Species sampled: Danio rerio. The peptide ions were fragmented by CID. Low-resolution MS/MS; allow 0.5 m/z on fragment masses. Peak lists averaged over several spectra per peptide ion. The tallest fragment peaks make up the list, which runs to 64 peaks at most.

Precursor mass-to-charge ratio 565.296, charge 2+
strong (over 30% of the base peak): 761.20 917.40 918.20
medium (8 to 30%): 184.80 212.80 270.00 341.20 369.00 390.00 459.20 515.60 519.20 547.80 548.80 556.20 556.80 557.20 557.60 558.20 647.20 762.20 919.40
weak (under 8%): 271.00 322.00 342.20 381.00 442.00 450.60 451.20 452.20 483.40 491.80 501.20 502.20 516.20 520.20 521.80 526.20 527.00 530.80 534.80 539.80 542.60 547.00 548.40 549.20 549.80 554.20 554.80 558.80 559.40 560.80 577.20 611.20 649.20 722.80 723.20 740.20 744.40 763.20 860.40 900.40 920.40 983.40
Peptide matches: {"VLGVNQENEK": "99%"}
Modifications: none
Molecular formula: C47H80N14O18
Theoretical neutral mass: 1128.5775 Da
Backbone bonds with an ion: 8 of 9
Residues whose order the peaks leave open: N8-E9
Marked peaks: {"b2": 212.80, "b3": 270.00, "a4": 341.20, "b4": 369.00, "y3": 390.00, "y8++": 459.20, "y9++": 515.60, "y4": 519.20, "prec-H2O++": 556.20, "b6": 611.20, "y5": 647.20, "b7-NH3": 723.20, "b7": 740.20, "y6": 761.20, "y6 M+1": 762.20, "y7": 860.40, "y8": 917.40, "b9": 983.40}